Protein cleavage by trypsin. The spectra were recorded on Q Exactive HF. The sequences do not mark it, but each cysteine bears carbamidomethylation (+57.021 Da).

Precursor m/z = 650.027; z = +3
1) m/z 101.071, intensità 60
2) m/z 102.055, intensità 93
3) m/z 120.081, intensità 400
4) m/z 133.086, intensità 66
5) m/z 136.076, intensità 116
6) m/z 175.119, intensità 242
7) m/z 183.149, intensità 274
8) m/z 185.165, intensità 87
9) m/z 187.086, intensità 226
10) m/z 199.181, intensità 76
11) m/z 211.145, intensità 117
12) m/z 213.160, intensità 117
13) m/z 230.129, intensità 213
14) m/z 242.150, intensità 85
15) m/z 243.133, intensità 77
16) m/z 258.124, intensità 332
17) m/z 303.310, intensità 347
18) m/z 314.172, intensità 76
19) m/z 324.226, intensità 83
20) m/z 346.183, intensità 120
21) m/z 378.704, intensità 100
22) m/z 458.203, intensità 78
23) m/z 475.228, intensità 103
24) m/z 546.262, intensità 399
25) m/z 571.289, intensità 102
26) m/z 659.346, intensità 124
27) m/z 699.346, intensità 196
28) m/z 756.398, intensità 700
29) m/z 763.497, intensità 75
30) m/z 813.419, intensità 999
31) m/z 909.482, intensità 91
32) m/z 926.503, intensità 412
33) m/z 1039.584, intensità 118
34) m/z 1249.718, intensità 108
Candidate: AWAELQPLLIGPLAEGNR (0.99)
Modifications: none
Theoretical neutral mass: 1947.0578 Da
Share of listed intensity explained: 78%
Peak identities: y(1) +R = 175.119 | y(3) +GN = 346.183 | y(4) +E = 475.228 | y(5) +A = 546.262 | y(6) +L = 659.346 | y(7) +P = 756.398 | y(7)²⁺ = 378.704 | y(8) +G = 813.419 | y(9) +I = 926.503 | y(10) +L = 1039.584 | y(12) +PL = 1249.718 | b(2) +AW = 258.124 | b(4) +AE = 458.203 | b(5) +L = 571.289 | b(6) +Q = 699.346 | b(8) +PL = 909.482 | a(2) = 230.129 | internal PL-CO = 183.149 | internal PL = 211.145 | internal LQ = 242.150 | internal EL = 243.133 | internal AEL = 314.172 | internal PLL = 324.226 | Imm-Q = 101.071 | Imm-E = 102.055